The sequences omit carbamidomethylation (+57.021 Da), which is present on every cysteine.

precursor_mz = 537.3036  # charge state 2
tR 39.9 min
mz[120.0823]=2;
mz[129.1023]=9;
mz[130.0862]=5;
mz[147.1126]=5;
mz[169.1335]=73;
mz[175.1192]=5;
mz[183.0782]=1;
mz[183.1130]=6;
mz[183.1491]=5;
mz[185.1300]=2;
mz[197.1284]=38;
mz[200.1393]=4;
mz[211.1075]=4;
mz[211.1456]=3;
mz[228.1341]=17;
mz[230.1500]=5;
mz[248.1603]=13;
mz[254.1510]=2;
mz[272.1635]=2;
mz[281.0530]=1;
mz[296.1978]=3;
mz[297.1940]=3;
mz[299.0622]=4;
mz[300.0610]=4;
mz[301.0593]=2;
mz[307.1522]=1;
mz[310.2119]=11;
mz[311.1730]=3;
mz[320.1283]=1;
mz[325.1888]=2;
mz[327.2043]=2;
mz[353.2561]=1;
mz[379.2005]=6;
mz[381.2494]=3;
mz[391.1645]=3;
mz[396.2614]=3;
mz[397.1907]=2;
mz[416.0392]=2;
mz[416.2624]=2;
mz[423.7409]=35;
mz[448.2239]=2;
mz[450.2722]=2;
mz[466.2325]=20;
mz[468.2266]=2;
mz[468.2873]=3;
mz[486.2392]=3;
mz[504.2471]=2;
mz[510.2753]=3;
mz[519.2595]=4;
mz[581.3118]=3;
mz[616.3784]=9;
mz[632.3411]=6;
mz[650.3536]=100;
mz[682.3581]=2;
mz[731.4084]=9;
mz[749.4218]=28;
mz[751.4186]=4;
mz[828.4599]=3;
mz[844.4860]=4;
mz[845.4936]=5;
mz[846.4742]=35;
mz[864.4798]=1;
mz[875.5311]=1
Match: GGLPVLASMTK
Confidence: confident
Modified residues: none
Mass error: -2.3 ppm
Explained intensity: 82%
Backbone bonds with an ion: 7 of 10
Protein match: Soluble calcium-activated nucleotidase 1 (CANT1, Q8WVQ1)
Location: 23-33
Taxon: Homo sapiens
Neutral mass: 1072.593 Da
Residues whose order the peaks leave open: G1-L3, L6-A7
Marked peaks:
129.1023 y1-H2O
130.0862 y1-NH3
147.1126 y1
169.1335 internal-PV-CO
183.1491 internal-LP-CO
185.1300 internal-LA
197.1284 internal-PV
200.1393 a3
211.1456 internal-LP
228.1341 b3
230.1500 y2-H2O
248.1603 y2
297.1940 a4
310.2119 internal-LPV
320.1283 internal-SMT
325.1888 b4
379.2005 y3
381.2494 internal-PVLA
391.1645 internal-ASMT
423.7409 y8(2+)
448.2239 y4-H2O
466.2325 y4
519.2595 y5-H2O
632.3411 y6-H2O
650.3536 y6
731.4084 y7-H2O
749.4218 y7
828.4599 y8-H2O
846.4742 y8

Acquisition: The biological material was derived from Homo sapiens. Fragmented by HCD.